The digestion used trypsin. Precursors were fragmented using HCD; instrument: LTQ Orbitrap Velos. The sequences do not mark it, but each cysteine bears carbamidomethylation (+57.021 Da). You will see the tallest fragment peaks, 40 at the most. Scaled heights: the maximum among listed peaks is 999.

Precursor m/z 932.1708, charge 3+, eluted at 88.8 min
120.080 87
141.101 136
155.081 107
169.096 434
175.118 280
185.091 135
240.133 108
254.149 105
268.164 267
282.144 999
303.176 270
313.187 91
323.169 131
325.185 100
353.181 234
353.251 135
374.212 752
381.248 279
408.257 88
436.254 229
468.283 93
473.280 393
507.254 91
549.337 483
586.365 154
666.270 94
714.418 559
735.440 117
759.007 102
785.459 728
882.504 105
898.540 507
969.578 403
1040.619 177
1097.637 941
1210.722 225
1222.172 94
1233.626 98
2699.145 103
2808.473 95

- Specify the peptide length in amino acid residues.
  Residue count: 28.

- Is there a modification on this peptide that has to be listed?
  Yes. To be listed: acetylation on the N-terminus.

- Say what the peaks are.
  y1+ +R 175.118
y2+ +Q 303.176
y3+ +A 374.212
y4+ +V 473.280
y5+ +L 586.365
y6+ +Q 714.418
y7+ +A 785.459
y8+ +L 898.540
y9+ +A 969.578
y10+ +A 1040.619
y11+ +G 1097.637
y12+ +L 1210.722
b2+ +[+42.0106]-AA 185.091
b3+ +P 282.144
b4+ +A 353.181
b6+ +PG 507.254
a3+ 254.149
a4+ 325.185
int. AP-CO 141.101
int. PG 155.081
int. AP 169.096
int. APA 240.133
int. PGL 268.164
int. LAQ 313.187
int. PAPG 323.169
int. PGLI 381.248
int. PAPGL 436.254
int. PAPGLI 549.337
immonium F 120.080

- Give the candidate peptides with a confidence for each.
  [+42.0106]-AAPAPGLISVFSSSQELGAALAQLVAQR (high)

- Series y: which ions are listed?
  y1, y2, y3, y4, y5, y6, y7, y8, y9, y10, y11 and y12.